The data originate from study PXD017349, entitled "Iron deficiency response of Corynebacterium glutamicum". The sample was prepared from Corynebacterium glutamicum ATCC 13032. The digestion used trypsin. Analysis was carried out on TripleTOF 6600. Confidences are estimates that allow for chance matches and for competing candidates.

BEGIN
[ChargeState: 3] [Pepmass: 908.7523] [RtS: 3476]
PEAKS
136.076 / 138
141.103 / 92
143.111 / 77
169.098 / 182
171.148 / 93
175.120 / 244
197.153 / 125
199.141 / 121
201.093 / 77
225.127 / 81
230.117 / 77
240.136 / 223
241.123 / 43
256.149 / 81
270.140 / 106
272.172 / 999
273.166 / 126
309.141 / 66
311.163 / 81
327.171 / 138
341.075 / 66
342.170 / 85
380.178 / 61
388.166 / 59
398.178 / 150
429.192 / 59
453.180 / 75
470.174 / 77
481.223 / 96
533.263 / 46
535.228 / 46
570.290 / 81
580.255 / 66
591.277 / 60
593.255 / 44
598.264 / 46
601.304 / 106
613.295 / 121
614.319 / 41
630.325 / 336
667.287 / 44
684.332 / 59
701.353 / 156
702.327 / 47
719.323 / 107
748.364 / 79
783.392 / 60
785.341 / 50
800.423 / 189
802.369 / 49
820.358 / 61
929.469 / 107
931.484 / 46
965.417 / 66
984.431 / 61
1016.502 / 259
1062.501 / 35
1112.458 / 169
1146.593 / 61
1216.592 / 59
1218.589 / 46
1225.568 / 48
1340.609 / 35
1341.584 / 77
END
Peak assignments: 136.076 -> immonium Y, 175.120 -> y1, 240.136 -> int. PAA, 481.223 -> b4-H2O, 533.263 -> y4, 613.295 -> y5-NH3, 630.325 -> y5, 684.332 -> y6-NH3, 701.353 -> y6, 719.323 -> b12(2+), 783.392 -> y7-NH3, 800.423 -> y7, 820.358 -> b7, 929.469 -> y8, 965.417 -> b8-H2O, 1016.502 -> y9, 1112.458 -> b9, 1216.592 -> y11, 1225.568 -> b10
Best match: TPYHYSAYELDPAAESEVAPQTER (prob. 0.99)
PTMs: none
Intensity explained: 37%
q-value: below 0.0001
Protein: Carbamoyl phosphate synthase large chain (carB, P58939)
Protein's organism: Corynebacterium glutamicum
Observed mass: 2723.235 Da
Residues whose order the peaks leave open: T1-A7, Y8-E9, D11-P12, A14-E15, Q21-E23